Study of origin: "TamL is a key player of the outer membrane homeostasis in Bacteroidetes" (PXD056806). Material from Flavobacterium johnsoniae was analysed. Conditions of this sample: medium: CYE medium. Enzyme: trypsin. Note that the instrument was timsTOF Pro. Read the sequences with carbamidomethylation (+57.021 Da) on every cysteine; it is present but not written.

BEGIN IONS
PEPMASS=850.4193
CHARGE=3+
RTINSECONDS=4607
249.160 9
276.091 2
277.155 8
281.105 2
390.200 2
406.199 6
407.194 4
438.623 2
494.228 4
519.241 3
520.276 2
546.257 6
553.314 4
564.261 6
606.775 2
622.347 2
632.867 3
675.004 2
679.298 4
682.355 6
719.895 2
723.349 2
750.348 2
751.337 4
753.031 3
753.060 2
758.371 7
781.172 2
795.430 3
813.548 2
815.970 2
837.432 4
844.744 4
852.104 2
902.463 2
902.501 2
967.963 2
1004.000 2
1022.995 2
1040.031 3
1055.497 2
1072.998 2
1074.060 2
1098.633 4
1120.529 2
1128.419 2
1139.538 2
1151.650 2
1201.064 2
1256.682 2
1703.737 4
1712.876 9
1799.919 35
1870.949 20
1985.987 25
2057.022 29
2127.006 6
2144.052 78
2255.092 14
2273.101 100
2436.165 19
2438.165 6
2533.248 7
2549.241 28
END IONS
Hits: {"LYESADASFEGDLDKLLESYRK": "99%"}
Mods: none; Monoisotopic mass: 2548.2333 Da; Matched intensity: 81%; Bond coverage: 13 of 21; Protein: Outer membrane protein, cobalt-zinc-cadmium efflux system (SAMN05444388_10747, A0A1M5QJG1)
Peak assignments: a2 at 249.160, b2 at 277.155, b3 at 406.199, b5-H2O at 546.257, y4 at 553.314, b5 at 564.261, y10++ at 632.867, b6 at 679.298, y5 at 682.355, y20+++ at 758.371, y6 at 795.430, precursor-NH3+++ at 844.744, y9 at 1151.650, y14 at 1712.876, y15 at 1799.919, y16 at 1870.949, y17 at 1985.987, y18 at 2057.022, y19-NH3 at 2127.006, y19 at 2144.052, y20-H2O at 2255.092, y20 at 2273.101, y21 at 2436.165, precursor at 2549.241